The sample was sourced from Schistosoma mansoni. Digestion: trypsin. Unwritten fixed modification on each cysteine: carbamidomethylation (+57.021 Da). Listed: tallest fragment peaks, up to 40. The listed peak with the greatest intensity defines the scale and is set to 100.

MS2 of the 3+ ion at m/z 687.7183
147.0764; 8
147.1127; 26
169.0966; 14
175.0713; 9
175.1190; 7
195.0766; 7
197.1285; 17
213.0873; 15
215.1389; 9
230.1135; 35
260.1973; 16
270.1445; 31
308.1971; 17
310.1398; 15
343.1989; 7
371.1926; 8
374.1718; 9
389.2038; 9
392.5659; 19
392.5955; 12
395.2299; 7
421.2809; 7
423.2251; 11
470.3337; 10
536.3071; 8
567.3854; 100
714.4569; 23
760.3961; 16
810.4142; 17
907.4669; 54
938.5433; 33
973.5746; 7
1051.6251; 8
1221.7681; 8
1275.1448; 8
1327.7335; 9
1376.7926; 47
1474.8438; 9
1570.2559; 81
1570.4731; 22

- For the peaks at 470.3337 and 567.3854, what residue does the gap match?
  Delta = 97.0517; match: proline (P) (residue mass 97.0528).

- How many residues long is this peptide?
  Peptide length = 19 residues.

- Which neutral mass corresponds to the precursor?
  A neutral mass of 2060.133 Da follows from (m/z − 1.00728) × 3.

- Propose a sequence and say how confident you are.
  SSLTQAPPDLLSHFPPLIK
Match probability: 99%
Close rivals: none found

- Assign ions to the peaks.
  147.0764 a2+; 147.1127 y1+; 169.0966 AP internal; 175.0713 b2+; 197.1285 LT-H2O internal; 213.0873 PD internal; 215.1389 LT internal; 230.1135 TQ internal; 260.1973 y2+; 270.1445 b3-H2O+; 308.1971 PPL internal; 310.1398 PPD internal; 343.1989 LTQ internal; 371.1926 b4-H2O+; 389.2038 b4+; 421.2809 PPLI internal; 423.2251 PPDL internal; 470.3337 y4+; 536.3071 PPDLL internal; 567.3854 y5+; 714.4569 y6+; 938.5433 y8+; 1051.6251 y9+; 1376.7926 y12+

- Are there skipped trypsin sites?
  No site was missed.

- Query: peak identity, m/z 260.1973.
  Identity of m/z 260.1973: y2+ - the last 2 residues (IK), charge 1+.

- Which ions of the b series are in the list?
  b2 and b4.

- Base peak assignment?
  m/z 567.3854 is due to y5+, that is, the last 5 residues (PPLIK), charge 1+.